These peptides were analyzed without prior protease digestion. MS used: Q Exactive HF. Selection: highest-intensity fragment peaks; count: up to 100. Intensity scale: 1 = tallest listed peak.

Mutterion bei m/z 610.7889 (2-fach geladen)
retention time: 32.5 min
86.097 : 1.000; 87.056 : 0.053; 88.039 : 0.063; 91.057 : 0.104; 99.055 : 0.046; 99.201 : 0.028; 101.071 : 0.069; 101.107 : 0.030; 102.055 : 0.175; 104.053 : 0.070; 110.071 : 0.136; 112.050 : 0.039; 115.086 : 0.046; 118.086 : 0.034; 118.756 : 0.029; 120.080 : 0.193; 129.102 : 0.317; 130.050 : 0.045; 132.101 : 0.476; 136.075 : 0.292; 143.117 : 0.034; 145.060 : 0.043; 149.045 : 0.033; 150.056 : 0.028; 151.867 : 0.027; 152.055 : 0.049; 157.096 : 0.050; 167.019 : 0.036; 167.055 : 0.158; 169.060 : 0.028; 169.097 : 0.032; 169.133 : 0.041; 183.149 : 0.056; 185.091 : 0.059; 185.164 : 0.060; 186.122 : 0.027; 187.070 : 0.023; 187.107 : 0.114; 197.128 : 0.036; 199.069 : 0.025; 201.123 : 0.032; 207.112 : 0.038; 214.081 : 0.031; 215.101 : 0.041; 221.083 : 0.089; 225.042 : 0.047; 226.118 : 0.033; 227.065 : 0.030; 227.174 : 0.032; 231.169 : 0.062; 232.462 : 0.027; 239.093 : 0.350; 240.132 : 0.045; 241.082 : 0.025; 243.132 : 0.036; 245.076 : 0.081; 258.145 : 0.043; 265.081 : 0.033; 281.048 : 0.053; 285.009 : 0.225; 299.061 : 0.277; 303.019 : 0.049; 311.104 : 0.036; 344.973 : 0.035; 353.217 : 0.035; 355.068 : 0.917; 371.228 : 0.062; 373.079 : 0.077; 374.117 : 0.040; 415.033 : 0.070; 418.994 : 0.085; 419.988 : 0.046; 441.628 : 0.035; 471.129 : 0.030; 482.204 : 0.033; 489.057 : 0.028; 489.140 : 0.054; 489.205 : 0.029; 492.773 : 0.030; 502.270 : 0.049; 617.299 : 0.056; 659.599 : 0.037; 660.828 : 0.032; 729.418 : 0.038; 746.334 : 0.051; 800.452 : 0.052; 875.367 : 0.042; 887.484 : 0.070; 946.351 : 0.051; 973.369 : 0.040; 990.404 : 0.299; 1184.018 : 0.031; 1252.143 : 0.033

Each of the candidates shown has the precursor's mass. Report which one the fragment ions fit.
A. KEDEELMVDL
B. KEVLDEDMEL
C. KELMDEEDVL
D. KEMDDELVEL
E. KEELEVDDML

Choice C (KELMDEEDVL). Matches (b and y ions) = 3 for A, 2 for B, 9 for C, 2 for D and 2 for E.

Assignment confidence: confident, 99%
What each peak is: Imm-L/I (86.097); Imm-D (88.039); a1 (101.107); Imm-E (102.055); Imm-M (104.053); y1 (132.101); y2 (231.169); b2-H2O (240.132); b2 (258.145); b3-H2O (353.217); b3 (371.228); int DEE (374.117); b4 (502.270); b5 (617.299); b6 (746.334); b7 (875.367); b8-NH3 (973.369); b8 (990.404)